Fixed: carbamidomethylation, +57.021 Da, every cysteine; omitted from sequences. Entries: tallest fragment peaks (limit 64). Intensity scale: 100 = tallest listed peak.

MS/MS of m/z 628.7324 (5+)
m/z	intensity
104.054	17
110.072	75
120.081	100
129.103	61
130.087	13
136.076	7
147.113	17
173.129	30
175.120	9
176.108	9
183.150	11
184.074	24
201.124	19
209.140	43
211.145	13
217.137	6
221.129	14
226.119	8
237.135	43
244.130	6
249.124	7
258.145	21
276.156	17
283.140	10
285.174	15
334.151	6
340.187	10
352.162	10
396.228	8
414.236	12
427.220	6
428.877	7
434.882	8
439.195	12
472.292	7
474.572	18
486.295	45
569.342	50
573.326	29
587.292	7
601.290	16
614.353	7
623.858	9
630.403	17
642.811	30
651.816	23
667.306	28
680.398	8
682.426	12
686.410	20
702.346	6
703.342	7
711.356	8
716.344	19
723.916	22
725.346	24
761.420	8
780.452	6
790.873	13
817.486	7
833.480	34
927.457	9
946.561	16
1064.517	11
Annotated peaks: {"immonium F": 120.081, "immonium H": 110.072, "y1-H2O": 129.103, "y4": 486.295, "b2": 237.135, "a2": 209.140, "y7": 833.480, "b11-H2O 2+": 642.811, "internal-SL-CO": 173.129, "y5": 573.326, "b6": 667.306, "b12 2+": 725.346, "b11 2+": 651.816, "y13 2+": 723.916, "y2-H2O": 258.145, "y6": 686.410, "b12-H2O 2+": 716.344, "internal-SL": 201.124, "immonium M": 104.054, "y1": 147.113, "y2": 276.156, "y8": 946.561, "b10 2+": 601.290, "internal-TF-CO": 221.129, "y1-NH3": 130.087, "internal-PL": 211.145, "b13 2+": 790.873, "b4": 439.195, "internal-LGDK": 414.236, "internal-PL-CO": 183.150, "b9": 1064.517, "internal-PLE": 340.187, "b3": 352.162, "y11 2+": 623.858, "b8": 927.457, "y12 2+": 680.398, "b11 3+": 434.882, "internal-TF": 249.124, "y14 2+": 780.452, "internal-SPLE": 427.220, "internal-DK": 244.130}
Peptide call: HVDSLDIFHHTFMLSLGDKLFLSPLEK
ID confidence: 0.99
Chemical formula: C146H223N35O40S; Calculated monoisotopic mass: 3138.6212 Da; Error: +1.4 ppm; Neutral mass: 3138.626 Da; Order taken from the database: H1-V2, L5-D6, I7-F8, G17-K19, P24-L25

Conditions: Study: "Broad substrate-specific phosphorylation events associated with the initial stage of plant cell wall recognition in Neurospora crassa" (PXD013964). Material from Neurospora crassa was analysed. Experimental condition: strain: FGSC 2489; genotype: wild type; medium: Vogel's salts, pre-grown on 2% sucrose; treatment: D-xylose; dose: 2 mM; time: 2 minute. The digest was prepared with trypsin. Measured on Q Exactive.